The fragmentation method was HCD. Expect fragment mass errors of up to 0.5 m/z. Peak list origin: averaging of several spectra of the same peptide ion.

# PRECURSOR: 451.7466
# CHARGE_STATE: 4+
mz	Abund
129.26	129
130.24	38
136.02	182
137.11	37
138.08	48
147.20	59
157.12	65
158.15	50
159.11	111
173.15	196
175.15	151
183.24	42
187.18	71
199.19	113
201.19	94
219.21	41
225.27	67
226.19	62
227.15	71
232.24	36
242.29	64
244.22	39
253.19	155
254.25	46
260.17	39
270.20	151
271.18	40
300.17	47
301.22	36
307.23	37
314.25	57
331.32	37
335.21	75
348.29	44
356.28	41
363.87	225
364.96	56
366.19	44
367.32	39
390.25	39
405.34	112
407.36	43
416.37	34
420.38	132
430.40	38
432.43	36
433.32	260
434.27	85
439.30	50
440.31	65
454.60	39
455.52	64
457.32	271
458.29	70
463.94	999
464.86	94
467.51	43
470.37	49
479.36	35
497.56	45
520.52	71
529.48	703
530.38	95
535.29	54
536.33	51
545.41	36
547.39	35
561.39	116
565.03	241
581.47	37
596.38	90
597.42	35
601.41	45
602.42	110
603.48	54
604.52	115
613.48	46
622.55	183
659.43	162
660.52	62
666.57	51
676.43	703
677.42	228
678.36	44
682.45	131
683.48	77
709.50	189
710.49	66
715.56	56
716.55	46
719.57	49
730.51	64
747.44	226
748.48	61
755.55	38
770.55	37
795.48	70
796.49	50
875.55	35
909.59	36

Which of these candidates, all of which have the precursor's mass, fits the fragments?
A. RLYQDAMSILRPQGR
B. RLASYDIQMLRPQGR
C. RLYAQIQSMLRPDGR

A, that is, RLYQDAMSILRPQGR. b and y ions with a match: 19 for A, 11 for B and 12 for C.

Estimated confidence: 99%
Matched peaks:
129.26: a1
175.15: y1
232.24: y2
242.29: a2
253.19: b2-NH3
270.20: b2
363.87: y6^2
405.34: a3
420.38: y7^2
433.32: b3
434.27: b3 iso1
457.32: y4
458.29: y4 iso1
463.94: y8^2
529.48: y9^2
561.39: b4
565.03: y10^2
596.38: b10^2 or y5-NH3
622.55: y11^2
659.43: b5-NH3
660.52: b5-NH3 iso1
676.43: b5
677.42: b5 iso1
709.50: y6-NH3
710.49: y6-NH3 iso1
747.44: b6
748.48: b6 iso1